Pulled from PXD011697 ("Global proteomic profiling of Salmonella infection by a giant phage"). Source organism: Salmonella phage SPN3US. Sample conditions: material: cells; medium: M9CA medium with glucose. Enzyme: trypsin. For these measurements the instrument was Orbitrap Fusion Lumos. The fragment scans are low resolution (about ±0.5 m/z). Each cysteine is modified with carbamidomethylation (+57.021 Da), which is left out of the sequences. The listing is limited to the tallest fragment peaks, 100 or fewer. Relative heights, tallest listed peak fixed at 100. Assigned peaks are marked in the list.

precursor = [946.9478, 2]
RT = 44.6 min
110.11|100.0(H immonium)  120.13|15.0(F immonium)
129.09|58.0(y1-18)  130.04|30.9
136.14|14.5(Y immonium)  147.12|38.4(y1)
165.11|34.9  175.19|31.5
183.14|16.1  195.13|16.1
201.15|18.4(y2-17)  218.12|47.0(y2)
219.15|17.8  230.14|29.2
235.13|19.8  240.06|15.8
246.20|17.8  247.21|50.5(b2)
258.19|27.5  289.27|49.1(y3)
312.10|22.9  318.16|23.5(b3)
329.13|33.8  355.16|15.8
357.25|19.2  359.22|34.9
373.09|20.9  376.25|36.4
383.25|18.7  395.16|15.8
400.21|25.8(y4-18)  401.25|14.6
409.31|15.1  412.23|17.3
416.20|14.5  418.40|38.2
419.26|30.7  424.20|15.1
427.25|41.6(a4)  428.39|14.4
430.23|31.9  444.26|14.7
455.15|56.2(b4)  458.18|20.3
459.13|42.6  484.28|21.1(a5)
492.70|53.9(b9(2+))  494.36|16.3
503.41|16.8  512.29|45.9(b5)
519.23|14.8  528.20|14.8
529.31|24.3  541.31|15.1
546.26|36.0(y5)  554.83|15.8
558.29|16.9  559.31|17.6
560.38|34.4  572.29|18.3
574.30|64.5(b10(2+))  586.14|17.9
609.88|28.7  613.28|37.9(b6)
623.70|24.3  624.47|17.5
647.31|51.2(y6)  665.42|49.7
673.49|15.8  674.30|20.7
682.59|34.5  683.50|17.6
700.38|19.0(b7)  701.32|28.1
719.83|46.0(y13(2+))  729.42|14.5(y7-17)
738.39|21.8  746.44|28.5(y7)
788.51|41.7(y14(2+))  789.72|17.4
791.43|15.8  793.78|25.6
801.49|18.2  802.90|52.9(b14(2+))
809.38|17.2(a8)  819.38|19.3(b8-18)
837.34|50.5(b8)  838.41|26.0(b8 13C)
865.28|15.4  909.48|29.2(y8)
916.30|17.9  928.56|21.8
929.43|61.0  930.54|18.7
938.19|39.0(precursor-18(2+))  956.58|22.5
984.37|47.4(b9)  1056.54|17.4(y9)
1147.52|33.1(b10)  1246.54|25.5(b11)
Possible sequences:
#1 [+26.0157]-YGAHGTSHFYVTQEAAK, 80%
Neutral mass: 1891.881 Da